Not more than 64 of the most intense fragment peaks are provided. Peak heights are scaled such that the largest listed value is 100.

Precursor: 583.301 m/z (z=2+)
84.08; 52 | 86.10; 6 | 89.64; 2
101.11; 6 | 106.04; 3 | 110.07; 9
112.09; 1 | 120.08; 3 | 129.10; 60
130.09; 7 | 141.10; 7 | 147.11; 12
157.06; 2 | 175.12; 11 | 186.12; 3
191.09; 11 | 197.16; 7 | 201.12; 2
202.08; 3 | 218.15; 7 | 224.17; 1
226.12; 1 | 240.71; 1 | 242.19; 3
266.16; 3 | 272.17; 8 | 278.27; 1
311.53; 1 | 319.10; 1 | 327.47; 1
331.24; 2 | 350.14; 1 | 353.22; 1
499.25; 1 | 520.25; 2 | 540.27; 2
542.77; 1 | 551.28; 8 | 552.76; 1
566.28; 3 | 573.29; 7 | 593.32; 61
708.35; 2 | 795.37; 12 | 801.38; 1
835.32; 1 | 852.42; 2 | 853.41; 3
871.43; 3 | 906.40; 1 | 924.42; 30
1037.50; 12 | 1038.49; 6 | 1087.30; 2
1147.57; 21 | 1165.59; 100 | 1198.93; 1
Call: KLESDPSHPR (99%)
Formula: C49H80N16O17; Monoisotopic mass: 1164.5887 Da; Cleavages seen: 7 of 9; Organism: Streptomyces rimosus; Measured neutral mass: 1164.587 Da
Fragment matches:
Imm-K-NH3: 84.08
Imm-L/I: 86.10
a1: 101.11
Imm-H: 110.07
Imm-R-NH3: 112.09
y1: 175.12
b2-H2O: 224.17
b2: 242.19
y2: 272.17
b3-H2O: 353.22
b5: 573.29
y5: 593.32
y6: 708.35
y7: 795.37
y8-H2O: 906.40
y8: 924.42
y9: 1037.50

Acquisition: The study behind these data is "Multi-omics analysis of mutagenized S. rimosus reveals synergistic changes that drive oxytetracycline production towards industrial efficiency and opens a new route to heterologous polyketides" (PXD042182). Species sampled: Streptomyces rimosus subsp. rimosus. Conditions of this sample: material: cells. The sample was digested using trypsin. The instrument in this experiment was Q Exactive HF. These are deconvoluted peaks, so an ion of higher charge, the precursor included, can appear at its 1+ m/z.